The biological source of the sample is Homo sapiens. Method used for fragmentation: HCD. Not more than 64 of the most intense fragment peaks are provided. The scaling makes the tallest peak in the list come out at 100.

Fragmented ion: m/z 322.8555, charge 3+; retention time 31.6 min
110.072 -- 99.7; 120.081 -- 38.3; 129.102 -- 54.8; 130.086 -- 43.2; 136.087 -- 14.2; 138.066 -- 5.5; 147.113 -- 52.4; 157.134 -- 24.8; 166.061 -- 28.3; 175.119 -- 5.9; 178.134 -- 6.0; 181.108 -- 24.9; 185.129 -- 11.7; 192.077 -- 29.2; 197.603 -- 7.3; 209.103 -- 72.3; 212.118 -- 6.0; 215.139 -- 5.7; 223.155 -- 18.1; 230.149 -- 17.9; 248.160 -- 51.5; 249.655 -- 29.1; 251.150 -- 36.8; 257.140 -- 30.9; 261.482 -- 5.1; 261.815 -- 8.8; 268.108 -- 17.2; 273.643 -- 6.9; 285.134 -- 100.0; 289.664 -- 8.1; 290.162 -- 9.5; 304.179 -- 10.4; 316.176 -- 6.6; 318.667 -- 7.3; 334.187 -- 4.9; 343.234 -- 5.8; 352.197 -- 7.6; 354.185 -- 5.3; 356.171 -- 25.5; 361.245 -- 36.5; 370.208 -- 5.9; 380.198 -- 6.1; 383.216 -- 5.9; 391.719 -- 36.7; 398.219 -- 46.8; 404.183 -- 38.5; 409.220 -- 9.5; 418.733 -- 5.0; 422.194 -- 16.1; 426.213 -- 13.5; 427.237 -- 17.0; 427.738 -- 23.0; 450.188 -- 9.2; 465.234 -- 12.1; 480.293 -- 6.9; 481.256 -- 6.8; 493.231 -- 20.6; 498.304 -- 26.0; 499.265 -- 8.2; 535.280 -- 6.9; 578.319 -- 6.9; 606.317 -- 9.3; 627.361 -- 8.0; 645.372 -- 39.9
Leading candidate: LAHFHLTK
Certainty: 99%
Mods: none | Elemental formula: C46H71N13O10 | Mass error: -0.0 ppm | Share of listed intensity explained: 77% | Protein match: Hexokinase-1 (HK1, P19367) | Position in protein: 474-481 | Organism: Homo sapiens | Precursor neutral mass: 965.545 Da
What each peak is: 285.134 -> internal HF, 110.072 -> Imm-H, 209.103 -> internal AH, 129.102 -> y(1)-H2O, 147.113 -> y(1), 248.160 -> y(2), 398.219 -> internal FHL, 130.086 -> y(1)-NH3, 645.372 -> y(5), 120.081 -> Imm-F, 251.150 -> internal HL, 391.719 -> y(6)^2, 361.245 -> y(3), 257.140 -> internal HF-CO, 249.655 -> y(4)^2, 498.304 -> y(4), 356.171 -> internal AHF, 181.108 -> internal AH-CO, 157.134 -> a(2), 493.231 -> internal AHFH, 223.155 -> internal HL-CO, 230.149 -> y(2)-H2O, 427.237 -> y(7)^2, 422.194 -> internal HFH, 185.129 -> b(2), 304.179 -> b(3)-H2O, 606.317 -> b(5), 499.265 -> internal FHLT, 627.361 -> y(5)-H2O, 352.197 -> internal HLT, 480.293 -> y(4)-H2O, 535.280 -> internal HFHL, 578.319 -> a(5), 343.234 -> y(3)-H2O, 215.139 -> internal LT, 261.482 -> y(6)^3, 334.187 -> internal HLT-H2O